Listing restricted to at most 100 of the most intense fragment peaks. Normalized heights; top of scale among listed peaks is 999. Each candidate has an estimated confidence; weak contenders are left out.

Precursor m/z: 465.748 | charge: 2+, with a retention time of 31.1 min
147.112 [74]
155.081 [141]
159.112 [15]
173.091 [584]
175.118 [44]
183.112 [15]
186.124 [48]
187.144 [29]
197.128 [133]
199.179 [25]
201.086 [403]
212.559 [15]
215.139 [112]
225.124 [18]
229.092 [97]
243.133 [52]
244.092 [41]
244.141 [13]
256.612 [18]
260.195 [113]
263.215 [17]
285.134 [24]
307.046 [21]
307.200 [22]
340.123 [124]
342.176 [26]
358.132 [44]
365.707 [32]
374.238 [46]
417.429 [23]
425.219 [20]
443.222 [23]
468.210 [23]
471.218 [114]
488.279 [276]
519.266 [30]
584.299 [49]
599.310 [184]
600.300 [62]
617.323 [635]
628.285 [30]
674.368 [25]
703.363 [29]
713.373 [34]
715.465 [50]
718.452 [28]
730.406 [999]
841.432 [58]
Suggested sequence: AEIENNLK
Assignment confidence: 99%
Modifications: none; Matched intensity: 82%; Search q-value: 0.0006; Precursor neutral mass: 929.481 Da; Residues whose order the peaks leave open: A1-E2
Marked peaks: 147.112 y1, 173.091 a2, 201.086 b2, 215.139 internal-EI-CO, 225.124 internal-EI-H2O, 229.092 internal-NN, 243.133 internal-EI, 244.092 internal-EN, 260.195 y2, 340.123 internal-ENN-H2O, 342.176 internal-NNL, 358.132 internal-ENN, 365.707 y6(2+), 374.238 y3, 471.218 internal-IENN, 488.279 y4, 599.310 y5-H2O, 600.300 y5-NH3, 617.323 y5, 713.373 y6-NH3, 730.406 y6, 841.432 y7-H2O

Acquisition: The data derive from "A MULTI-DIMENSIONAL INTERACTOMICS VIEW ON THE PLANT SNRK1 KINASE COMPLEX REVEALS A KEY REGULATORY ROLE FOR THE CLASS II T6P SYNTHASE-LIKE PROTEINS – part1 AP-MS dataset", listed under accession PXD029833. The sample comes from Arabidopsis thaliana. Proteins were cut into peptides with trypsin.